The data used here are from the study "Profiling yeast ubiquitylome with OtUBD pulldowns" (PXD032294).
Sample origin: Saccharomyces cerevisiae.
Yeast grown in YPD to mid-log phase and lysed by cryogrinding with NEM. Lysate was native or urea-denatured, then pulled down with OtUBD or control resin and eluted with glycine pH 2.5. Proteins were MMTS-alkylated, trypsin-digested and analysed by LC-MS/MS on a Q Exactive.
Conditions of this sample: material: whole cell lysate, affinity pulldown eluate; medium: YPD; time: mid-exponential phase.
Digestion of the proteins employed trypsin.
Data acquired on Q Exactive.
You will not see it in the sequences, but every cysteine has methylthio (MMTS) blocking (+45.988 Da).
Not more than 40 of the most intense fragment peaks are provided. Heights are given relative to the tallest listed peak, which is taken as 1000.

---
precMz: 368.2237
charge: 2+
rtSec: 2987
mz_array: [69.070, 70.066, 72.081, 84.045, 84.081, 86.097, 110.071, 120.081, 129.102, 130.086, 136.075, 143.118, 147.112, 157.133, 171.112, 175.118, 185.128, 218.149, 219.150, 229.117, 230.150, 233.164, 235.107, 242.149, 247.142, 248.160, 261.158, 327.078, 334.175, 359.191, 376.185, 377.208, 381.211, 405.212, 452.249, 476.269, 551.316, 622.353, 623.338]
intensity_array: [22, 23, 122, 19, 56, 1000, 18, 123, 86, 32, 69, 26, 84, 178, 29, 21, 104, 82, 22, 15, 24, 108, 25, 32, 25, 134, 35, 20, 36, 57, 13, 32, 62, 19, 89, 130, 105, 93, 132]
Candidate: LAVAYAK, 0.99
Modified residues: none
Precursor error: +0.2 ppm
Matched intensity: 71%
Bond coverage: 6 of 6
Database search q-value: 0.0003
Protein match: eIF-2-alpha kinase activator GCN1 (GCN1, P33892)
Measured neutral mass: 734.433 Da
Peak identities: 72.08 (Imm-V) | 84.08 (Imm-K-NH3) | 86.10 (Imm-L/I) | 129.10 (y1-H2O) | 130.09 (y1-NH3) | 136.08 (Imm-Y) | 143.12 (int. AV-CO) | 147.11 (y1) | 157.13 (a2) | 171.11 (int. AV) | 185.13 (b2) | 218.15 (y2) | 235.11 (int. AY) | 242.15 (int. AVA) | 334.18 (int. VAY) | 381.21 (y3) | 405.21 (int. AVAY) | 452.25 (y4) | 551.32 (y5) | 622.35 (y6)